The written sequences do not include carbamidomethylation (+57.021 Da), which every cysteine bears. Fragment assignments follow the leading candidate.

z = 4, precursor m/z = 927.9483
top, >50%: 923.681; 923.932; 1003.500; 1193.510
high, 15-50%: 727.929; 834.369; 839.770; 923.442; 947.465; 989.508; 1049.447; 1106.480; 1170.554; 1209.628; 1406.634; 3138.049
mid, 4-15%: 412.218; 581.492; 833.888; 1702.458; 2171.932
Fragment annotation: 412.218 is PSIN internal; 834.369 is y7; 923.442 is prec-H2O⁴⁺; 1003.500 is b19²⁺; 1106.480 is y10; 1193.510 is y11; 1406.634 is y13
Proposed sequence: ISSRDGEDFKRPSSVSGSIPSINVSGSQDNNTTNR
P(correct): 60%
Neutral mass: 3707.764 Da

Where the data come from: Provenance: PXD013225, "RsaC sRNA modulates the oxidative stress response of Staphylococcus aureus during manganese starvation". Material from Staphylococcus aureus was analysed. Conditions of this sample: material: cytoplasmic proteins; method: label-free nanoLC-MS/MS. Digestion of the proteins employed trypsin.